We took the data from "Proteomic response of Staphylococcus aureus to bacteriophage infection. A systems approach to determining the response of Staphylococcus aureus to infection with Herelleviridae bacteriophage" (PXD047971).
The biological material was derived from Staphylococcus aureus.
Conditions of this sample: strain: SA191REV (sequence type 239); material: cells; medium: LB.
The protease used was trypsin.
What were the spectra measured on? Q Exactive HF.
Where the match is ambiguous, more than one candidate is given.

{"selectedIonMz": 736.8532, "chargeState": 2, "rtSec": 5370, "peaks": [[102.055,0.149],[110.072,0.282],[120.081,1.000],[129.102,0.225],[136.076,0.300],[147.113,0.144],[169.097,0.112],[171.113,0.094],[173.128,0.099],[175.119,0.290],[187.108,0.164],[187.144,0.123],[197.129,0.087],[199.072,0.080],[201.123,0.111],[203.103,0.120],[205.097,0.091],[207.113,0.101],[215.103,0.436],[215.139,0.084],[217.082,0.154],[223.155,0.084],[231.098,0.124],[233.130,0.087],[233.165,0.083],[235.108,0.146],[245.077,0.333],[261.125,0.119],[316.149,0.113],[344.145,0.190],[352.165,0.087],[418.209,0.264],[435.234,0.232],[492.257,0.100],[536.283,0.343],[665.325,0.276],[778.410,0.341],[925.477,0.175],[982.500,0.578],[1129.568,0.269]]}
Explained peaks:
y1 +R: 175.12
y3 +PY: 435.23
y4 +T: 536.28
y5 +E: 665.33
y6 +I: 778.41
y7 +F: 925.48
y8 +G: 982.50
y9 +F: 1129.57
b2 +VN[Deamidated]: 215.10
b3 +E: 344.15
y3-NH3: 418.21
a2: 187.11
a3: 316.15
internal ET-CO: 203.10
internal FG: 205.10
internal N[Deamidated]E-CO: 217.08
internal ET: 231.10
internal PY-CO: 233.13
internal N[Deamidated]E: 245.08
internal PY: 261.13
internal FGF: 352.17
imm(E): 102.06
imm(F): 120.08
imm(Y): 136.08
Match: VN[Deamidated]EFGFIETPYR
Chance of being right: 0.98
PTMs: deamidation on N2
Chemical formula: C69H97N15O21
Monoisotopic mass: 1471.6983 Da
Explained intensity: 76%
Bonds covered: 9 of 11
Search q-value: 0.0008
Organism: Staphylococcus aureus
Order taken from the database: V1-N2, P10-Y11